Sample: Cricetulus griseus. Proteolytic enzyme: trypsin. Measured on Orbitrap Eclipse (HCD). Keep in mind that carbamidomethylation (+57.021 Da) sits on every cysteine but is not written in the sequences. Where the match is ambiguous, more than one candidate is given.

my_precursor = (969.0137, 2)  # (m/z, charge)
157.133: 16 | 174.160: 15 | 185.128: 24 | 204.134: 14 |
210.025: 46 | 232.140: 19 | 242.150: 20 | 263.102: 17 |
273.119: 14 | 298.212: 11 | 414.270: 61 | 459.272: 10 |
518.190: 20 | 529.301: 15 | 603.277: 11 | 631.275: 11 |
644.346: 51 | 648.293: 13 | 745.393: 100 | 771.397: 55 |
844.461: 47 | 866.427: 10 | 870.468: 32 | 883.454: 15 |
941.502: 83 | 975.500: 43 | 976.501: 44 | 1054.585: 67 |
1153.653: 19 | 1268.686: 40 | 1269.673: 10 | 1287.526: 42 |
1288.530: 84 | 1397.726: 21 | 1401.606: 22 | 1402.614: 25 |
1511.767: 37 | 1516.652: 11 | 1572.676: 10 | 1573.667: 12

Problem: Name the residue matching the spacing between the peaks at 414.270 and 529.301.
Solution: Spacing 115.031 -> aspartate (D), residue mass 115.027.

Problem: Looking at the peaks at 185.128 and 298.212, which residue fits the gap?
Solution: The residue mass of leucine or isoleucine (L/I) is 113.084, which matches the gap of 113.084.

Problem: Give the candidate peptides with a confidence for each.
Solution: ALLQNEDVIAVNQDPLGK - very high

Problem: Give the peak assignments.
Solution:
- y_2+, 204.134
- y_4+, 414.270
- y_5+, 529.301
- y_7+, 771.397
- y_8+, 870.468
- y_9+, 941.502
- y_10+, 1054.585
- y_11+, 1153.653
- y_12+, 1268.686
- y_13+, 1397.726
- y_14+, 1511.767
- b_2+, 185.128
- b_3+, 298.212
- b_8+, 883.454
- b_8-NH3+, 866.427
- a_2+, 157.133
- internal LQ, 242.150

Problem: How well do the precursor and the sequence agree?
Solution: Against the calculated m/z of 969.0206, the error is -7.1 ppm.

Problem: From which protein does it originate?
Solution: Alpha-galactosidase (Gla, A0A8C2QMJ7), residues 311 to 328 (shared; other genes: 1).

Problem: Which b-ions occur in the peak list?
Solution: b2, b3 and b8.

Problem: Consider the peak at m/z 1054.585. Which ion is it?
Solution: The ion at m/z 1054.585 is y_10+, corresponding to the last 10 residues (IAVNQDPLGK), charge 1+.